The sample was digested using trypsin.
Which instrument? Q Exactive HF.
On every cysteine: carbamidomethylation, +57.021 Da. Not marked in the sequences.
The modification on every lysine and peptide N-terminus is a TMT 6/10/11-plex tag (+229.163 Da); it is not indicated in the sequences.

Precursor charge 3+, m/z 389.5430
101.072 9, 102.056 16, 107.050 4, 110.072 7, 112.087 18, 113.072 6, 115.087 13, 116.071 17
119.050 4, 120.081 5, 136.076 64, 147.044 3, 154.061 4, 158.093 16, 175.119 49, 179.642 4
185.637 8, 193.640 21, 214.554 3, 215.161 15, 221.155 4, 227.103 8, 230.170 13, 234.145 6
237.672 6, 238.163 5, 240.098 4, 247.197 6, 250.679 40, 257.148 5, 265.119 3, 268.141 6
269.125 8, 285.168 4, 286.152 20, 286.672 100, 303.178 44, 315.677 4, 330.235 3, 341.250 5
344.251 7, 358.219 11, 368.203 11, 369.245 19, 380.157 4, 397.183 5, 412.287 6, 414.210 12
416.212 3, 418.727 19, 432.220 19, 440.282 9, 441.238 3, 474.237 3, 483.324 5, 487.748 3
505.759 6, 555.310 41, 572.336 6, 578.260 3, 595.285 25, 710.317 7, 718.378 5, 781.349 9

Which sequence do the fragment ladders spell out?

With m/z 389.5430 and charge 3+, the precursor has a neutral mass of 1165.607 Da.

y series, reading in from the C-terminus, initial value water plus a proton (19.018):
y1 175.119: +156.101 = R
y2 303.178: +128.059 = Q
y3 432.220: +129.042 = E
y4 595.285: +163.065 = Y
y5 710.317: +115.032 = D
y6 781.349: +71.032 = A
Going from the last y ion to the whole peptide (MH+): 385.27 = R with the terminal +229.16

RADYEQR is the matched peptide, and its calculated mass is 1165.604 Da.

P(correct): 99%
Peak annotations:
Q immonium	101.072
E immonium	102.056
R-NH3 immonium	112.087
Y immonium	136.076
y1-NH3	158.093
y1	175.119
b1++	193.640
tag ion	230.170
y2-H2O	285.168
y2-NH3	286.152
b3++	286.672
y2	303.178
b4++	368.203
y3-H2O	414.210
y3	432.220
b2-NH3	440.282
b6-H2O++	487.748
b3-NH3	555.310
b3	572.336
y4-NH3	578.260
y4	595.285
y5	710.317
b4-NH3	718.378
y6	781.349